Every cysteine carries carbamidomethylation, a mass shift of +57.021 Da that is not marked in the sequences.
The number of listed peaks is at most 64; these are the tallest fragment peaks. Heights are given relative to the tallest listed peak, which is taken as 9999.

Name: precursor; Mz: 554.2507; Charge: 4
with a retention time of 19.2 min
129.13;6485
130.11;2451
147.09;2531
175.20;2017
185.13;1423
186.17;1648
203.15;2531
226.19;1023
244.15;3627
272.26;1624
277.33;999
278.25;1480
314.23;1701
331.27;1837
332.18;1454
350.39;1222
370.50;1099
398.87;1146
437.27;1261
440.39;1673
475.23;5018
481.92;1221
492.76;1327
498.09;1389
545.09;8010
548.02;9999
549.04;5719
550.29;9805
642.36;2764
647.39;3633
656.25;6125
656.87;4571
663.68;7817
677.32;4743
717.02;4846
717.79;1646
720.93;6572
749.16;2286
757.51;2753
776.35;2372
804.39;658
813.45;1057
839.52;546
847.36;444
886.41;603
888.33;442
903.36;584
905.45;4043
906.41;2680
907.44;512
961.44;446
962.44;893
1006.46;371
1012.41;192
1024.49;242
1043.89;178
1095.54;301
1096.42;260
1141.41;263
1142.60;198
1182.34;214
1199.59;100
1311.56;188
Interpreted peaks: {"129.13": "y1-H2O", "147.09": "y1", "226.19": "y2-H2O", "244.15": "y2", "272.26": "a2", "314.23": "y3-NH3", "331.27": "y3", "437.27": "b3", "475.23": "y5", "548.02": "b10 2+", "647.39": "b12-H2O 2+", "656.25": "b12 2+", "720.93": "b13 2+", "749.16": "b14 2+", "776.35": "b7-H2O", "804.39": "b15-H2O 2+", "813.45": "b15 2+", "886.41": "y9-NH3", "903.36": "y9", "1006.46": "b9-H2O", "1024.49": "b9", "1095.54": "b10", "1096.42": "b10 isotope", "1311.56": "b12"}
Matches:
#1 WLHSGRGDDASEEGQNGSSPK (99%)
Error: +0.2 ppm; Share of listed intensity explained: 41%; Source protein: Alpha-adducin (Add1, Q9QYC0); Location: 447-467; Organism: Mus musculus; Observed mass: 2212.974 Da; Order not shown by the fragments: W1-H3, S4-D9, S11-E12, G17-S18

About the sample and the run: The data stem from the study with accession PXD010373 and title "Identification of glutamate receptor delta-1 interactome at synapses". Origin (species): Mus musculus. Experimental condition: strain: Swiss; material: brain synaptic membrane fraction; time: postnatal day 15; extract: immunoprecipitation, on-bead tryptic digest. Proteins were cut into peptides with trypsin. Note that the data were acquired on Orbitrap Fusion Lumos with HCD fragmentation. The fragment scans are low resolution (about ±0.5 m/z).